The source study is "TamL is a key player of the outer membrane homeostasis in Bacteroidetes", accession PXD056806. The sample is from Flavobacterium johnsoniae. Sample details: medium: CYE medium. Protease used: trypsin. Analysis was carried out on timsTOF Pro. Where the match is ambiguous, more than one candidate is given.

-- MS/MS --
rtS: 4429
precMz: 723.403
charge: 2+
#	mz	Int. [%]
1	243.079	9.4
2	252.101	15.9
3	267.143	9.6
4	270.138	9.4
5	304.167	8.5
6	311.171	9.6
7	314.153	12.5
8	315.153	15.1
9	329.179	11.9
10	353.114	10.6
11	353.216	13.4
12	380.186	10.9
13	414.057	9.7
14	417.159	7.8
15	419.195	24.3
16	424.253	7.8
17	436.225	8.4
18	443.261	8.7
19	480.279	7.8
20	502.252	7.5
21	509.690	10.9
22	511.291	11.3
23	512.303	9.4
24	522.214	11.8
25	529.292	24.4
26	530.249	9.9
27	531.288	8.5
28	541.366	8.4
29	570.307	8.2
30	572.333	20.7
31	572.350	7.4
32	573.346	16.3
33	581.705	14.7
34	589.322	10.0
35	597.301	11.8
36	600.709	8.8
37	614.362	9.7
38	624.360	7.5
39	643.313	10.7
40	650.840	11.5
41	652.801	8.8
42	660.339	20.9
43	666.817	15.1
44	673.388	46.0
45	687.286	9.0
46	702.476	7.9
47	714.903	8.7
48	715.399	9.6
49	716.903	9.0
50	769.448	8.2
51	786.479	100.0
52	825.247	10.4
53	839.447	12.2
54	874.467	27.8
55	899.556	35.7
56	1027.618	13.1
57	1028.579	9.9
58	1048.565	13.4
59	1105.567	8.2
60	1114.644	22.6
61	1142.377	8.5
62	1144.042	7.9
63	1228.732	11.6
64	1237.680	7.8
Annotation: y5 572.333; y6 673.388; y7 786.479; y8 899.556; y9 1027.618; y10 1114.644; y11^2 614.362; b4 419.195; b6 660.339; b8 874.467; y7-NH3 769.448; b3-H2O 314.153; b6-NH3 643.313; a3 304.167; int LSQ-H2O 311.171; int LSQ 329.179
Candidates, best first:
1. MSLSQILTPSIQK 0.99
PTMs: none
Chemical formula: C63H112N16O20S
Share of listed intensity explained: 43%
Observed mass: 1444.791 Da